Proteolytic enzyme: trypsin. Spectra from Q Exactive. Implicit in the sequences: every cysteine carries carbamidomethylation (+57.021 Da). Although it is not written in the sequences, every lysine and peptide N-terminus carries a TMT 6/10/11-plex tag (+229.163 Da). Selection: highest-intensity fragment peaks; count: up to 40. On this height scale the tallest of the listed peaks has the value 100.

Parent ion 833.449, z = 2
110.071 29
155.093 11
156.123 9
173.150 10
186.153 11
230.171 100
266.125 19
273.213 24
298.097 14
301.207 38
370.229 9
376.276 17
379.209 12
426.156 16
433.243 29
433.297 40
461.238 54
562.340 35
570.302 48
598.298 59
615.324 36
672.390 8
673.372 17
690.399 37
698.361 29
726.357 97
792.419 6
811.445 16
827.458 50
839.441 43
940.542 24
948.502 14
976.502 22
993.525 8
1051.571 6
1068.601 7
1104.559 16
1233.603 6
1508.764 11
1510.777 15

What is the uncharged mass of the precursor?
Applying (m/z − 1.00728) × 2 yields 1664.883 Da.

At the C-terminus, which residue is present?
K (lysine).

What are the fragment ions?
immonium H: 110.07
whole tag: 230.17
int. HQ: 266.13
a1: 273.21
int. CH: 298.10
b1: 301.21
y1: 376.28
int. HQL: 379.21
int. CHQ: 426.16
a2: 433.24
y2: 433.30
b2: 461.24
y3: 562.34
a3: 570.30
b3: 598.30
y4-H2O: 672.39
y4-NH3: 673.37
y4: 690.40
a4: 698.36
b4: 726.36
a5: 811.45
y5: 827.46
b5: 839.44
y6: 940.54
a6: 948.50
b6: 976.50
y7-NH3: 1051.57
y7: 1068.60
b7: 1104.56
b8: 1233.60

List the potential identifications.
ACHQLHQEGK (confident, 99%)